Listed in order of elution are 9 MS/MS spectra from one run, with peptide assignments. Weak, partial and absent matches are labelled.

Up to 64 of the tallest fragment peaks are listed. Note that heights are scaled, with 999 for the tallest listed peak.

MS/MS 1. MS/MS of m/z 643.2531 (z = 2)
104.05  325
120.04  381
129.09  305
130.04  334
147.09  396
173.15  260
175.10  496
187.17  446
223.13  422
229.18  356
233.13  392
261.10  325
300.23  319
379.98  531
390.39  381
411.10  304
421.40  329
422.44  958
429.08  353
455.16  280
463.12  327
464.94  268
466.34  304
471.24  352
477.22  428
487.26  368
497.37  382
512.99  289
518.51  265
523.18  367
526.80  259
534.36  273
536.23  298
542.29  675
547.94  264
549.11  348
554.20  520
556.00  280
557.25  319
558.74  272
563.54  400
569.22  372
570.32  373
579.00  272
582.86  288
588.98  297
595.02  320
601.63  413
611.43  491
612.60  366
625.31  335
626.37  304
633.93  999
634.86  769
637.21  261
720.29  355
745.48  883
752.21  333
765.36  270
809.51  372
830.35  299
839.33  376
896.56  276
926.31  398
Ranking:
#1 IDMSSN[Deamidated]NGC[Carbamidomethyl]MR, about even
#2 IDMSSNN[Deamidated]GC[Carbamidomethyl]MR, about even
Positional isomers that this scan does not fully resolve.
Observed mass: 1284.492 Da
Fragment matches for the first candidate: {"immonium M": 104.05, "y1": 175.10, "b2": 229.18, "y3": 466.34, "y4": 523.18, "b5": 534.36, "y5": 637.21, "y6": 752.21, "y7": 839.33, "y8": 926.31}

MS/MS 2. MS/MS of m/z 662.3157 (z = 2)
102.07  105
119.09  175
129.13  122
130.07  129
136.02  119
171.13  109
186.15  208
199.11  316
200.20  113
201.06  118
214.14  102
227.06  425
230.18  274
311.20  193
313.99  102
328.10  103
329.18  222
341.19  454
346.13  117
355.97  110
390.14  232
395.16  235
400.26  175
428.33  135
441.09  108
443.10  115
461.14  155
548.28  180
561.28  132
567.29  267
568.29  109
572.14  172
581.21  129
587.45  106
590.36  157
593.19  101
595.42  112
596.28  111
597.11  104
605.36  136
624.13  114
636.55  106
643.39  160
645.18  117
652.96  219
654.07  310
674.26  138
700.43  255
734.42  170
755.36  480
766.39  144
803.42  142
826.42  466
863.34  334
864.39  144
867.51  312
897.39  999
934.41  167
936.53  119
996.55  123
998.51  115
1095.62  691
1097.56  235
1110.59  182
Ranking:
#1 PEYAYGSAGSPPK, almost certain
Mass error: +1.9 ppm
Intensity explained: 28%
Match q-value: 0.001
Observed mass: 1322.617 Da
Residues the ladder does not order: P1-E2, S7-G9, P11-K13
Fragment matches: {"y1-18": 129.13, "y1-17": 130.07, "immonium Y": 136.02, "a2": 199.11, "b2": 227.06, "y3": 341.19, "b3": 390.14, "y4": 428.33, "b4-18": 443.10, "b4": 461.14, "b5": 624.13, "y7": 643.39, "y8": 700.43, "y9": 863.34, "y9 13C": 864.39, "y10": 934.41, "y11": 1097.56}

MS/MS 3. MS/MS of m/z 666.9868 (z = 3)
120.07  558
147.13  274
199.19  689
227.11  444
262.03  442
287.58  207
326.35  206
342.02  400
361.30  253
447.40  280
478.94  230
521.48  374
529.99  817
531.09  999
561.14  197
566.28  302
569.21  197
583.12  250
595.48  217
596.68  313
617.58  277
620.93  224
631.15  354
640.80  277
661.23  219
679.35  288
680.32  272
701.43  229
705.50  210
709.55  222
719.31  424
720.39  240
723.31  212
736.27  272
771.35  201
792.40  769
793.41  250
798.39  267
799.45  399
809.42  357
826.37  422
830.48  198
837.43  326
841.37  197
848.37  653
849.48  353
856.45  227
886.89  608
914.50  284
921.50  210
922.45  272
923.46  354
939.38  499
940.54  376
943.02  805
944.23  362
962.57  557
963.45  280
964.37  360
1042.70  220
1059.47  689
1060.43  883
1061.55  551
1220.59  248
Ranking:
#1 ILVNHQSFPN[Deamidated]EENDVDK, about even
#2 ILVN[Deamidated]HQSFPNEENDVDK, less likely
Positional isomers that this scan does not fully resolve.
Observed mass: 1997.939 Da
Fragment matches for the first candidate: {"immonium F": 120.07, "y1": 147.13, "a2": 199.19, "b2": 227.11, "y2": 262.03, "b3": 326.35, "y3": 361.30, "y9^2": 531.09, "b11^2": 640.80, "precursor-18^3": 661.23, "b12^2 or b6": 705.50, "y6": 719.31, "y6 13C": 720.39, "y13-18^2": 771.35, "b7": 792.40, "b7 13C": 793.41, "y14^2": 837.43, "y7": 848.37, "y7 13C": 849.48, "y15^2": 886.89, "b8-18": 921.50, "b8-17": 922.45, "b8": 939.38, "b8 13C": 940.54, "y9": 1060.43, "y9 13C": 1061.55}

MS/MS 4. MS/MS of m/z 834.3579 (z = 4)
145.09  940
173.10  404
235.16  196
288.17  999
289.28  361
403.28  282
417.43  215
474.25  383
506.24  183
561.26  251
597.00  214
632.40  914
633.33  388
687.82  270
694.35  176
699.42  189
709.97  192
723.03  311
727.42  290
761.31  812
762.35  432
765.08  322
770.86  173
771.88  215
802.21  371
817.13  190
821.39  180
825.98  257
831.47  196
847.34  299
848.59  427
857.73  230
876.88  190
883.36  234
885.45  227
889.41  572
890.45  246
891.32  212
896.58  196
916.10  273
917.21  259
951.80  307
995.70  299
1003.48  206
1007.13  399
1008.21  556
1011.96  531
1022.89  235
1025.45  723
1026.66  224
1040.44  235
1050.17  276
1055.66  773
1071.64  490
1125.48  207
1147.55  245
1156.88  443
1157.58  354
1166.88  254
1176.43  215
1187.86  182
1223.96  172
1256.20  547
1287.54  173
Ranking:
#1 TAMSTPHVAEPAENEQDEQDENGAEASADLR with a sodium ion in place of a proton (+21.982 Da) (unlocalised), highly likely
Observed mass: 3333.402 Da
Fragment matches: {"a2": 145.09, "b2": 173.10, "y2": 288.17, "y3": 403.28, "y4": 474.25, "y5": 561.26, "y6": 632.40, "y6 13C": 633.33, "y7": 761.31, "y7 13C": 762.35, "y15^2": 821.39, "b16^2": 847.34, "y16^2": 885.45, "y9": 889.41, "y9 13C": 890.45, "b17^2 or y25^3": 916.10, "y10": 1003.48, "y18^2": 1007.13, "b10": 1025.45, "y19^2": 1071.64, "b21-18^2": 1157.58, "b21^2": 1166.88, "b22^2": 1223.96, "b24^2": 1287.54}

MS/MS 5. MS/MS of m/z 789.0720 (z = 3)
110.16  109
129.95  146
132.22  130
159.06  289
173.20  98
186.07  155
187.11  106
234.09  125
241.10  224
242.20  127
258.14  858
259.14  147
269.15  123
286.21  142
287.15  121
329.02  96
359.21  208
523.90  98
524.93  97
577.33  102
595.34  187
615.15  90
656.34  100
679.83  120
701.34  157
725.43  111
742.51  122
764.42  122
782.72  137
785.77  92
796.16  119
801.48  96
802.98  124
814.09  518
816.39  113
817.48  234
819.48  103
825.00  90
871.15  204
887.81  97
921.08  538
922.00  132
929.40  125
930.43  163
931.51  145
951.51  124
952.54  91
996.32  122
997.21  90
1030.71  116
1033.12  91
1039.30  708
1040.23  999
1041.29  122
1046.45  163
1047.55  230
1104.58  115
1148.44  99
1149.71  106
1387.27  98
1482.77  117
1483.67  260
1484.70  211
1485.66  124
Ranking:
#1 AEAGPVTLGTTVDTTHLENVSPR, highly likely
Mass error: +0.9 ppm
Intensity explained: 22%
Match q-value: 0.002
Observed mass: 2364.194 Da
Residues the ladder does not order: A1-G4, P5-V6, T7-L8, T10-D13, H16-L17, E18-V20, S21-R23
Fragment matches: {"immonium H": 110.16, "a2": 173.20, "b4": 329.02, "y3": 359.21, "y10^2": 577.33, "y19^3": 679.83, "y6": 701.34, "y14^2": 785.77, "y15^2": 814.09, "y17^2": 921.08, "y8": 951.51, "y8 13C": 952.54, "y20^2 or b21^2": 1047.55}

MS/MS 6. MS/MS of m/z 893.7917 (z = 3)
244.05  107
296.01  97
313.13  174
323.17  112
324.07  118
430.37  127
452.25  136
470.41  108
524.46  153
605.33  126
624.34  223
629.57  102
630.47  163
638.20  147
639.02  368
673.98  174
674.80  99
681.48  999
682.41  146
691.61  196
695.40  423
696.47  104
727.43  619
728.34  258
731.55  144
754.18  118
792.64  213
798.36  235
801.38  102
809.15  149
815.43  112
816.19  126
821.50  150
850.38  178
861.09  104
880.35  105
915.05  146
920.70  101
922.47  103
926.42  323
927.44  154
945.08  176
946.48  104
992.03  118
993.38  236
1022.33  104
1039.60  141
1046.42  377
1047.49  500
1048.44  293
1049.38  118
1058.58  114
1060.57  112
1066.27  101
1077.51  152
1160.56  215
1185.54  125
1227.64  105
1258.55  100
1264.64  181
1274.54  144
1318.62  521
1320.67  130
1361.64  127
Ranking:
#1 PGTTLPQPPPATC[Carbamidomethyl]PPGALQAPEAPASR, highly likely
Mass error: +1.7 ppm
Intensity explained: 41%
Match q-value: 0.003
Observed mass: 2678.353 Da
Residues the ladder does not order: P1-L5, P6-Q7, P8-C13, P15-A17, E22-A23, P24-R27
Fragment matches: {"y2-18": 244.05, "y4": 430.37, "b5-18": 452.25, "b5": 470.41, "y6": 630.47, "y14^2": 681.48, "b7": 695.40, "b7 13C": 696.47, "y7": 727.43, "y7 13C": 728.34, "y8": 798.36, "y9": 926.42, "y9 13C": 927.44, "y20^2": 993.38, "y10": 1039.60, "y13": 1264.64, "b13": 1318.62, "y14": 1361.64}

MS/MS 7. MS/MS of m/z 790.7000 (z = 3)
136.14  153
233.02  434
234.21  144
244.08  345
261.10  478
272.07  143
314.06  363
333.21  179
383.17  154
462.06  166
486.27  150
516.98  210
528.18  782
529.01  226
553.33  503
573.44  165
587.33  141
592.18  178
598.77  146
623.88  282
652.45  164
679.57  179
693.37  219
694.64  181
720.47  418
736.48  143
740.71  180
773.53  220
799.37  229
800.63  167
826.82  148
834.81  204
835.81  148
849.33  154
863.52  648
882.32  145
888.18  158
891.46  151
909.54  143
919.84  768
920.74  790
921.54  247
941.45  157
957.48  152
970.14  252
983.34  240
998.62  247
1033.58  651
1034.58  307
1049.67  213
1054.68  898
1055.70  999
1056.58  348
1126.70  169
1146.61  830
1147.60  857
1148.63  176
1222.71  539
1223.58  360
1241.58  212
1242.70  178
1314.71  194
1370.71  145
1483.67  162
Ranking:
#1 MEN[Deamidated]GVLGNALEGVHVEEEEGEK, highly likely
Mass error: +3.7 ppm
Intensity explained: 28%
Observed mass: 2369.078 Da
Residues the ladder does not order: M1-E2, N3-V5, N8-A9, G12-V15, G20-K22
Fragment matches: {"a2": 233.02, "b2": 261.10, "y3": 333.21, "y4": 462.06, "y6": 720.47, "b8-17": 799.37, "y15^2": 834.81, "y7": 849.33, "y16^2": 863.52, "y17^2": 919.84, "y20^2": 1055.70, "y11": 1241.58, "y11 13C": 1242.70, "y12": 1370.71, "y13": 1483.67}

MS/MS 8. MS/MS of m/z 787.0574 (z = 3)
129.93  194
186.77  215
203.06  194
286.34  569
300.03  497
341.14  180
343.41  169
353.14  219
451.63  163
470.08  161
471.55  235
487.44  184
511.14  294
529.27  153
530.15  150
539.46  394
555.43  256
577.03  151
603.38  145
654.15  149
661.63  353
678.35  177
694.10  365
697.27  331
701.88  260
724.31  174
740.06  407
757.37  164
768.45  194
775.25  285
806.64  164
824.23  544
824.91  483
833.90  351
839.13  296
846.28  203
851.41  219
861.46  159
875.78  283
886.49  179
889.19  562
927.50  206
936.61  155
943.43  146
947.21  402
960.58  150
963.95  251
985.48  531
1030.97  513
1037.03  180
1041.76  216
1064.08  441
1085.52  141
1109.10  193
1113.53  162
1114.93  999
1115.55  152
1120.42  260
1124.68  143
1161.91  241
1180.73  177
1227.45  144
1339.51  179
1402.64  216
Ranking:
#1 LGEVALLQGNHQ[Deamidated]IVEMC[Carbamidomethyl]YQR, less likely
#2 LGEVALLQGN[Deamidated]HQIVEMC[Carbamidomethyl]YQR, less likely
Positional isomers that this scan does not fully resolve.
Observed mass: 2358.150 Da
Fragment matches for the first candidate: {"b3": 300.03, "b5": 470.08, "y13^3 or a6": 555.43, "b7-18": 678.35, "y11^2": 740.06, "y5": 757.37, "y12^2": 768.45, "b8": 824.23, "y6": 886.49, "y14^2": 889.19, "y15-18^2": 936.61, "b17^2": 947.21, "y7": 985.48, "y17^2": 1030.97, "y9": 1227.45}

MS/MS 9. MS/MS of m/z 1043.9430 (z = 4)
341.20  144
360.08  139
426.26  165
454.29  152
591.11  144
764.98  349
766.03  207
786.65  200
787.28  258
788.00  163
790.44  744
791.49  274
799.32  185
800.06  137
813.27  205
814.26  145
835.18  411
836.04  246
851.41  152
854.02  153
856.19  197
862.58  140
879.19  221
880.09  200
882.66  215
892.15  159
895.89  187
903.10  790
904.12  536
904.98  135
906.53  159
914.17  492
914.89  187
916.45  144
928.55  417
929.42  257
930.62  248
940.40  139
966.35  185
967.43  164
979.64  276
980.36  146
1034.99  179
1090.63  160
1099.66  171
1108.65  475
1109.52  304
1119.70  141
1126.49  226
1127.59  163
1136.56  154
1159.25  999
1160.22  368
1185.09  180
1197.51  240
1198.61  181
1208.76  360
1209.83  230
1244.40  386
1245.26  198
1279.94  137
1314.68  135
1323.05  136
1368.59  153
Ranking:
#1 LGLGIDEDDPTADDTSAAVTEEMPPLEGDDDTSRMEEVD and a sodium ion in place of a proton (+21.982 Da), position not fixed by the fragments, about even
Observed mass: 4171.743 Da
Fragment matches: {"b4": 341.20, "a5": 426.26, "b5": 454.29, "b15^2": 764.98, "b8": 813.27, "y16^2": 903.10, "b9 or b19^2": 928.55, "y8": 966.35, "b20^2": 979.64, "y19^2": 1108.65, "b22^2": 1119.70, "b11": 1126.49, "b11 13C": 1127.59, "y20^2": 1159.25, "b23^2": 1185.09, "b12": 1197.51, "b12 13C": 1198.61, "y21^2": 1208.76, "y22^2": 1244.40, "y23^2": 1279.94, "y24^2": 1323.05, "y12": 1368.59}

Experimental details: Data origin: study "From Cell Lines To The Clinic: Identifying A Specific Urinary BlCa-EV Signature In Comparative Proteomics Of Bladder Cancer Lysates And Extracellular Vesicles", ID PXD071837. Source species: Homo sapiens. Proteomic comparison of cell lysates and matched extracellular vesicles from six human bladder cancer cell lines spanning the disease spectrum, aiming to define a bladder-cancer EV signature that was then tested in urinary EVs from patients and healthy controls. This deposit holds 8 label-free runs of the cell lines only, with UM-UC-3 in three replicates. Peptides were produced with trypsin as the protease. Instrument used: Orbitrap Eclipse. Fragmentation used: HCD. Fragment tolerance: 0.5 m/z.